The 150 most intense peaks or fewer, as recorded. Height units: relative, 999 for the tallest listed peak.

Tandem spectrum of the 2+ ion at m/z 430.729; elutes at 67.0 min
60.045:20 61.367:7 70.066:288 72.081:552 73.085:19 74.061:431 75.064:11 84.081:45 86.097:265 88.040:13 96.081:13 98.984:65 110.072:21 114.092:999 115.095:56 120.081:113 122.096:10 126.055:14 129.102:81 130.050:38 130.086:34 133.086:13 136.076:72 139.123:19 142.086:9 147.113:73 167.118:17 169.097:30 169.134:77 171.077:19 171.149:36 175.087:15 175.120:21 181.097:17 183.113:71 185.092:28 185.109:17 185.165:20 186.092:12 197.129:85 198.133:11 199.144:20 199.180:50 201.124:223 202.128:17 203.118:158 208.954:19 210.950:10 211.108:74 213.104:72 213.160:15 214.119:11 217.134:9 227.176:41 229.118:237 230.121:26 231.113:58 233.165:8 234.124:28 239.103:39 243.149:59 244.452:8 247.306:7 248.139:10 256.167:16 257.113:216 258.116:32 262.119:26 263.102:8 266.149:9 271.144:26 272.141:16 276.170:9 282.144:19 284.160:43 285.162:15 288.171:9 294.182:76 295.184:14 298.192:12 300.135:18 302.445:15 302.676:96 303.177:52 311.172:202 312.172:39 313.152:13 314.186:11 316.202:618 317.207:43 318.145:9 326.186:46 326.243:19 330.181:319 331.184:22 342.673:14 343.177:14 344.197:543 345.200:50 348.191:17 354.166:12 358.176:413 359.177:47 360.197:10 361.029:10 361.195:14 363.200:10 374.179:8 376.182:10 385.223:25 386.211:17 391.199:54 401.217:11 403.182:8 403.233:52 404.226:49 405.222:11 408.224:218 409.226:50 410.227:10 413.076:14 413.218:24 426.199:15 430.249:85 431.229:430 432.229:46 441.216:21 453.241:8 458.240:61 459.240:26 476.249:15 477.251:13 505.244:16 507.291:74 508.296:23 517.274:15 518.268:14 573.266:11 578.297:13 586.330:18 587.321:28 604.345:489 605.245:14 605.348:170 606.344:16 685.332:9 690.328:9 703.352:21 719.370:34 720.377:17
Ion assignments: 147.113: y1, 294.182: y2, 408.224: y3, 507.291: y4, 604.345: y5, 302.676: y5^2, 719.370: y6, 142.086: b1, 257.113: b2, 354.166: b3, 129.102: y1-18, 130.086: y1-17, 276.170: y2-18, 391.199: y3-17, 587.321: y5-17, 239.103: b2-18, 114.092: a1, 229.118: a2, 169.134: int PV-28, 197.129: int PV, 214.119: int VN, 234.124: int NF-28, 262.119: int NF, 311.172: int PVN, 426.199: int DPVN, 458.240: int PVNF, 70.066: immonium P, 72.081: immonium V, 84.081: immonium K-17, 88.040: immonium D, 120.081: immonium F, 73.085: immonium V+i, 115.095: a1+i, 198.133: int PV+i, 230.121: a2+i, 258.116: b2+i, 295.184: y2+i, 303.177: y5^2+i, 312.172: int PVN+i, 409.226: y3+i, 410.227: y3+2i, 459.240: int PVNF+i, 508.296: y4+i, 605.348: y5+i, 720.377: y6+i
Ranked matches:
  (ac)-VDPVNFK: 85%
Elemental formula: C40H61N9O12
Monoisotopic mass: 859.4440 Da
Explained intensity: 46%
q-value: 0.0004
Precursor neutral mass: 859.443 Da
Order not shown by the fragments: none

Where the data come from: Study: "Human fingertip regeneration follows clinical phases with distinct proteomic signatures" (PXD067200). Sample organism: Homo sapiens. The sample: material: wound fluid; clinical group: fingertip amputation wound; treatment: silicone finger cap. Proteins were digested with trypsin. Instrument of acquisition: Q Exactive HF.